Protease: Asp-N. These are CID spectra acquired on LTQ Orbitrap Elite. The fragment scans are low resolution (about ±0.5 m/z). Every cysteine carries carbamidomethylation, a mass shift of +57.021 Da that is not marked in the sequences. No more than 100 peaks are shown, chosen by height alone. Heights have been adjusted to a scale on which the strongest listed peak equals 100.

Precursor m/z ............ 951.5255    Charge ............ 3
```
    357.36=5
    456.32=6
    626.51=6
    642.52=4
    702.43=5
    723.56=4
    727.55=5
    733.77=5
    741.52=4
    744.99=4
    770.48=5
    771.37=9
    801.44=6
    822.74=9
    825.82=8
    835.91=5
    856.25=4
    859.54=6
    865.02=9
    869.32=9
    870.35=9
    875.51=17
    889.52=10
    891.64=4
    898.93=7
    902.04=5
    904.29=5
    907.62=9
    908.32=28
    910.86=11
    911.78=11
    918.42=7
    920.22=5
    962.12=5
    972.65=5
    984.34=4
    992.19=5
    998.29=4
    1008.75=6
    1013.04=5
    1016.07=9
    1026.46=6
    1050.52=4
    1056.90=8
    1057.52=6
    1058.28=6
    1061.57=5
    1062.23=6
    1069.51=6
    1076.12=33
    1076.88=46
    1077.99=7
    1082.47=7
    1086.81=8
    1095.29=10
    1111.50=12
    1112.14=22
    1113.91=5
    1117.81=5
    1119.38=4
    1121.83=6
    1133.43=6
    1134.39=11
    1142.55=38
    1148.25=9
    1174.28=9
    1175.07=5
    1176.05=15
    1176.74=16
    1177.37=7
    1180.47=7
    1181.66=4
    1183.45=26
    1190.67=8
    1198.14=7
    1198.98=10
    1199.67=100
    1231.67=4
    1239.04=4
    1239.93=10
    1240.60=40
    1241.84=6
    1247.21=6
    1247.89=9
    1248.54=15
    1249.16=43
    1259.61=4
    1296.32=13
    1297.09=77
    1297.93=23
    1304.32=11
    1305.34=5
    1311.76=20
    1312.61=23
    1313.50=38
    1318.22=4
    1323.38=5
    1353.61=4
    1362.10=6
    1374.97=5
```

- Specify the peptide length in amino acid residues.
  A total of 26 residues.

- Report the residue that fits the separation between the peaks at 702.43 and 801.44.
  With a residue mass of 99.07, valine (V) matches the gap of 99.01.

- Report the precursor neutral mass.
  Neutral mass: 2851.555 Da; formula: (m/z − 1.00728) × 3.

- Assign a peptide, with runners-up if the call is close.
  DLQVNGLFYAIGHIPATKLVAEQIEL
Est. probability: 99%

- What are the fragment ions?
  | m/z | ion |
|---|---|
| 456.32 | b4 |
| 702.43 | y6 |
| 771.37 | b14^2 |
| 801.44 | y7 |
| 865.02 | b24^3 |
| 875.51 | y24^3 |
| 1050.52 | b9 |
| 1056.90 | y19^2 |
| 1076.12 | b20^2 |
| 1111.50 | b21^2 |
| 1142.55 | y21^2 |
| 1176.05 | b22^2 |
| 1198.98 | y22^2 |
| 1240.60 | b23^2 |
| 1249.16 | y23^2 |
| 1297.09 | b24^2 |
| 1311.76 | y12 |
| 1312.61 | y24^2 |